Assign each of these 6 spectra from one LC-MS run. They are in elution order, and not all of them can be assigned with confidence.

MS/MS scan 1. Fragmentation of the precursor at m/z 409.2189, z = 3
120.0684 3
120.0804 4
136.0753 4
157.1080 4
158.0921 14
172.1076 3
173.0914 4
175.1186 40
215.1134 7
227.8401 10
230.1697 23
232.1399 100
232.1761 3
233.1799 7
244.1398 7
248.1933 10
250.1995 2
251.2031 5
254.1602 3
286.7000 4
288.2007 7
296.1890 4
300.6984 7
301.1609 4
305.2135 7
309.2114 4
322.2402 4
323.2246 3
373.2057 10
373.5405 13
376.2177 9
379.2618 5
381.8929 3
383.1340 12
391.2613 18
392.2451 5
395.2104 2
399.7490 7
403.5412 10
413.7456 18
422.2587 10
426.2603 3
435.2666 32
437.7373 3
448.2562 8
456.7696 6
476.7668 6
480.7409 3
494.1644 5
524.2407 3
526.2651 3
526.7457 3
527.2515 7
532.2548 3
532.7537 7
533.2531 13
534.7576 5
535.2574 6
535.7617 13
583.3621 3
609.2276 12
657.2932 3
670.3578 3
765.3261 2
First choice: [TMTpro]-RRPEC[Trioxidation]GR, high, 90%
Theoretical neutral mass: 1224.6318 Da | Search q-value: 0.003 | Measured neutral mass: 1224.635 Da
Peak assignments: 157.1080 = y1-H2O, 158.0921 = y1-NH3, 175.1186 = y1, 215.1134 = y2-NH3, 232.1399 = y2, 254.1602 = internal RP, 300.6984 = b2-NH3²⁺, 305.2135 = tag ion, 309.2114 = b2²⁺, 383.1340 = y3, 403.5412 = precursor-NH3³⁺, 413.7456 = b4-NH3²⁺, 422.2587 = b4²⁺, 494.1644 = y4-H2O, 526.2651 = b6²⁺, 609.2276 = y5, 765.3261 = y6

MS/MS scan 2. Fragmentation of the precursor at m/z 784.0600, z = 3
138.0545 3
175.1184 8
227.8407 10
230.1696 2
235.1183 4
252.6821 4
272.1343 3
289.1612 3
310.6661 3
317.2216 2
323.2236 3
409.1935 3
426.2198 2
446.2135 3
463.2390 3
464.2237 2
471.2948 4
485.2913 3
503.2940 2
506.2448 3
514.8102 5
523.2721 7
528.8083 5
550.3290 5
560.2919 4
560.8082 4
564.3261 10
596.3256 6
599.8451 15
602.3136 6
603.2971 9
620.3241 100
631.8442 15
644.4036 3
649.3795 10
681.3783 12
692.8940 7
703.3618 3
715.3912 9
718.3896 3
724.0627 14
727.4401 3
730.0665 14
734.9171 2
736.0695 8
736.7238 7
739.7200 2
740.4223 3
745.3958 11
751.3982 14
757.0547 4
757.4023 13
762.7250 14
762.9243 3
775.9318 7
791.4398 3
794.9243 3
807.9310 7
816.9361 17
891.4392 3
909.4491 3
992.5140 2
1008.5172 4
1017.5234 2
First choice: [TMTpro]-RLSM[Oxidation]PQSAAVSTT[Phospho]PPHNR, high, 95%
Theoretical neutral mass: 2349.1585 Da | Measured neutral mass: 2349.158 Da
Peak assignments: 175.1184 = y1, 235.1183 = internal PH, 272.1343 = y2-NH3, 289.1612 = y2, 310.6661 = y5²⁺, 409.1935 = y3-NH3, 426.2198 = y3, 446.2135 = internal PPHN, 506.2448 = y4-NH3, 523.2721 = y4, 560.8082 = b7²⁺, 596.3256 = b8²⁺, 603.2971 = y5-NH3, 620.3241 = y5, 631.8442 = b9²⁺, 644.4036 = b3-NH3, 681.3783 = b10²⁺, 703.3618 = y6-H3PO4, 751.3982 = precursor-H3PO4³⁺, 762.7250 = precursor-CH4SO³⁺, 791.4398 = b4-NH3, 816.9361 = b13-H3PO4²⁺, 891.4392 = y8-H3PO4

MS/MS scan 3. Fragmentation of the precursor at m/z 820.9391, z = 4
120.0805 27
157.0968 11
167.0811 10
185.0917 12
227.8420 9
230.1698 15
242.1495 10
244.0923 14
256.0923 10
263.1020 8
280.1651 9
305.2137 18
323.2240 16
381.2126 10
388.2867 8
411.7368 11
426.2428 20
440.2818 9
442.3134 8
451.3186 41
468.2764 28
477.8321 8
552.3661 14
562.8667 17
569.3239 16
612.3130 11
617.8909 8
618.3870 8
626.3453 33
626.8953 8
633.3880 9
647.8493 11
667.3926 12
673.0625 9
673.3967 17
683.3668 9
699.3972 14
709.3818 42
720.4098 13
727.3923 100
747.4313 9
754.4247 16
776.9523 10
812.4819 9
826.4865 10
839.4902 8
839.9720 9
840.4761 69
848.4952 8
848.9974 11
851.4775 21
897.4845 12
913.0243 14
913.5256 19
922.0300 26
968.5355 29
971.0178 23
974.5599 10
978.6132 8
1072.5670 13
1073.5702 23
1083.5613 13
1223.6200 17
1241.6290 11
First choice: [TMTpro]-YTGTLQDGTVFDTNIQTS[Phospho]AK[TMTpro]K[TMTpro], low, 55% or [TMTpro]-YTGTLQDGTVFDTNIQT[Phospho]SAK[TMTpro]K[TMTpro], low, 40%
The fragments leave the site open.
Measured neutral mass: 3279.727 Da
Peak assignments, taking the likeliest candidate: 120.0805 = Imm-F, 242.1495 = internal LQ, 244.0923 = internal QD, 263.1020 = internal FD, 305.2137 = tag ion, 440.2818 = a1, 442.3134 = y2²⁺, 451.3186 = y1, 468.2764 = b1, 477.8321 = y3²⁺, 562.8667 = y5-H3PO4²⁺, 569.3239 = b2, 626.3453 = b3, 626.8953 = y6-H3PO4²⁺, 699.3972 = a4, 709.3818 = b4-H2O, 727.3923 = b4, 812.4819 = a5, 839.9720 = y9²⁺, 840.4761 = b5, 848.4952 = y10-H3PO4²⁺, 848.9974 = y10-H3PO4²⁺ M+1, 897.4845 = y10²⁺, 922.0300 = y11-H3PO4²⁺, 968.5355 = b6, 971.0178 = y11²⁺, 1083.5613 = b7, 1223.6200 = b9-H2O, 1241.6290 = b9

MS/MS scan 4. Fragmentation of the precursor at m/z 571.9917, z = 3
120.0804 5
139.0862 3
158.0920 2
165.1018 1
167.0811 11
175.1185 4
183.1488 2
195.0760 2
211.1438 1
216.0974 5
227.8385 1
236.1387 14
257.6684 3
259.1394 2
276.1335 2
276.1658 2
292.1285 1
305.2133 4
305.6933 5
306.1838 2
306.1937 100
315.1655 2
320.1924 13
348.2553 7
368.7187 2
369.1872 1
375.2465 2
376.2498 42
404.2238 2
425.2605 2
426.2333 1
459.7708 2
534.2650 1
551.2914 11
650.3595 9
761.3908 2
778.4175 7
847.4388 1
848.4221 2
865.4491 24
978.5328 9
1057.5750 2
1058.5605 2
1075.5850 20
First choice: [TMTpro]-APS[Dehydrated]PPLSQVFQTR, high, 85%
Theoretical neutral mass: 1712.9534 Da | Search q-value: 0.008 | Measured neutral mass: 1712.953 Da
Peak assignments: 120.0804 = Imm-F, 139.0862 = internal PS[Dehydrated]-CO, 158.0920 = y1-NH3, 167.0811 = internal PS[Dehydrated], 175.1185 = y1, 183.1488 = internal PL-CO, 211.1438 = internal PL, 216.0974 = internal SQ, 259.1394 = y2-NH3, 276.1335 = internal FQ, 276.1658 = y2, 305.2133 = tag ion, 315.1655 = internal SQV, 348.2553 = a1, 376.2498 = b1, 404.2238 = y3, 426.2333 = internal PLSQ, 534.2650 = y4-NH3, 551.2914 = y4, 650.3595 = y5, 761.3908 = y6-NH3, 778.4175 = y6, 847.4388 = y7-H2O, 848.4221 = y7-NH3, 865.4491 = y7, 978.5328 = y8, 1057.5750 = y9-H2O, 1058.5605 = y9-NH3, 1075.5850 = y9

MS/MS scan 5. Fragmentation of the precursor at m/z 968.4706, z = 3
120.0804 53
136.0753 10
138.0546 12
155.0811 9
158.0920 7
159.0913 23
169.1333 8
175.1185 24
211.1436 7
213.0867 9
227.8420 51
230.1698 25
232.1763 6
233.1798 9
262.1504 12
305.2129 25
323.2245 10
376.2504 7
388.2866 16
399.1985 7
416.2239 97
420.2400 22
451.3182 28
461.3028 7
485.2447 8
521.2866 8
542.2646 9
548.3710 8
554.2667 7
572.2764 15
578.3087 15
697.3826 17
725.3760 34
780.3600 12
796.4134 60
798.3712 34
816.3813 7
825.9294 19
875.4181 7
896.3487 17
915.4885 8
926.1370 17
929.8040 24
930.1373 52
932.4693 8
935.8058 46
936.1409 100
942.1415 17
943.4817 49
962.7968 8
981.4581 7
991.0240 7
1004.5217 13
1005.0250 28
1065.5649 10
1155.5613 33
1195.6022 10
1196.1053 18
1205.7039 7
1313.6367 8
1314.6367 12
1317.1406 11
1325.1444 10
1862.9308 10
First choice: [TMTpro]-DTGFAFPDWAYK[TMTpro]PESS[Phospho]PGSR, high, 95%
Theoretical neutral mass: 2902.3824 Da | Measured neutral mass: 2902.390 Da
Peak assignments: 120.0804 = Imm-F, 136.0753 = Imm-Y, 155.0811 = internal PG, 158.0920 = y1-NH3, 159.0913 = Imm-W, 175.1185 = y1, 213.0867 = internal PD, 262.1504 = y2, 305.2129 = tag ion, 399.1985 = y4-NH3, 416.2239 = y4, 420.2400 = b1, 485.2447 = y5-H3PO4, 521.2866 = b2, 572.2764 = y6-H3PO4, 578.3087 = b3, 697.3826 = a4, 725.3760 = b4, 796.4134 = b5, 798.3712 = y8-H3PO4, 825.9294 = y12-H3PO4²⁺, 896.3487 = y8, 915.4885 = a6, 935.8058 = precursor-H3PO4³⁺, 936.1409 = precursor-H3PO4³⁺ M+1, 943.4817 = b6, 962.7968 = precursor-NH3³⁺, 1004.5217 = b12²⁺, 1005.0250 = b12²⁺ M+1, 1065.5649 = internal PDWAYK[TMTpro], 1155.5613 = b8, 1195.6022 = b16-H3PO4²⁺, 1196.1053 = b16-H3PO4²⁺ M+1, 1862.9308 = y14-H3PO4

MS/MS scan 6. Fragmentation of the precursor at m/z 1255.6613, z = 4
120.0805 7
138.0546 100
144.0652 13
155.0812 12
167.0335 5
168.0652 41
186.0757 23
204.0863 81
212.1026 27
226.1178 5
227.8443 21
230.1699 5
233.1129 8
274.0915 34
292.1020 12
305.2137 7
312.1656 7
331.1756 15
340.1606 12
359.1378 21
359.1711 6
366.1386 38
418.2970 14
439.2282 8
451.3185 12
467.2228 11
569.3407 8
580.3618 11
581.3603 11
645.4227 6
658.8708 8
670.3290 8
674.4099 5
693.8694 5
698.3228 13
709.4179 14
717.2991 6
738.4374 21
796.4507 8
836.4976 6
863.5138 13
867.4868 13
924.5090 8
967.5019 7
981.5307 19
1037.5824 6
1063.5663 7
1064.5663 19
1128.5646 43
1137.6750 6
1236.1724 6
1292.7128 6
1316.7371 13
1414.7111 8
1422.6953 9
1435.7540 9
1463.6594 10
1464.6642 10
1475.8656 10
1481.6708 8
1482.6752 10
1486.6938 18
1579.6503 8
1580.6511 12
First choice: [TMTpro]-SK[TMTpro]PSEPIQPVNTWEISSLPSSTVTSETLPSSLS[Phospho]PSVEK[TMTpro] isolated at M+1, low, 45% or [TMTpro]-SK[TMTpro]PSEPIQPVNTWEISSLPSSTVTSETLPSS[Phospho]LSPSVEK[TMTpro] isolated at M+1, very low, 5%
The fragments leave the site open.
Measured neutral mass: 5018.616 Da (M+1 peak)
Peak assignments, taking the likeliest candidate: 305.2137 = tag ion, 451.3185 = y1, 569.3407 = b5²⁺, 580.3618 = y2, 581.3603 = y2 M+1, 658.8708 = y10-H3PO4²⁺, 674.4099 = b7²⁺, 738.4374 = b8²⁺, 836.4976 = b10²⁺, 863.5138 = y5, 1137.6750 = b5, 1236.1724 = b17-H2O²⁺, 1292.7128 = b18-H2O²⁺, 1316.7371 = y10-H3PO4, 1414.7111 = y10, 1475.8656 = b8

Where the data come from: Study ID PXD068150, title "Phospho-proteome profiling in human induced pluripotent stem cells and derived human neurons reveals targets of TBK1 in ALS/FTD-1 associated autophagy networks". The origin of the sample is Homo sapiens. Experimental condition: method: TMTpro 18-plex, Orbitrap HCD MS2. Digestion enzyme: trypsin. These are HCD spectra.